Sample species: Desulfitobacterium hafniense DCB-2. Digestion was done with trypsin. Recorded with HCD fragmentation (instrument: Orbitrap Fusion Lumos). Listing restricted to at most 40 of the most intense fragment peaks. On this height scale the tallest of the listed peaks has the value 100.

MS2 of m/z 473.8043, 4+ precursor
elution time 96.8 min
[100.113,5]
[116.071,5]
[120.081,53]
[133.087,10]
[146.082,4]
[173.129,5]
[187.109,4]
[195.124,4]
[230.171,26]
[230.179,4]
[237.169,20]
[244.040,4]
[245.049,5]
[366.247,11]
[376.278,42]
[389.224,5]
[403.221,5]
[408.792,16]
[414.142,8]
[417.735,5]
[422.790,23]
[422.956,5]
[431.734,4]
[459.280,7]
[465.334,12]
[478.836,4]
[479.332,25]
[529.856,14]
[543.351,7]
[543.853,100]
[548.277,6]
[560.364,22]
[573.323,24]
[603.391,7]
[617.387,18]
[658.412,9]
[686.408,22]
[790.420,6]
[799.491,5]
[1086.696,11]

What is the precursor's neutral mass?
1891.188 Da, which is the difference m/z − 1.00728 multiplied by 4.

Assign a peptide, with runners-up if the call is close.
(+229.16)-K(+229.16)GSILEFVSPK(+229.16) 99%

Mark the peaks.
y1+ at 376.278 | y2++ at 237.169 | y3+ at 560.364 | b3++ at 366.247 | b4++ at 422.790 | b5++ at 479.332 | b6+ at 1086.696 | b6++ at 543.853 | b7++ at 617.387 | b8-NH3++ at 658.412 | int(VS) at 187.109 | Imm-F at 120.081 | cleaved tag at 230.171

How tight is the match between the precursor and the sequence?
+6.8 ppm, based on a calculated m/z of 473.8011.

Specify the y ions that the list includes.
y1, y2 and y3.

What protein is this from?
DNA polymerase III subunit delta (Dhaf_4316, B8FUQ1), residues 131 to 141.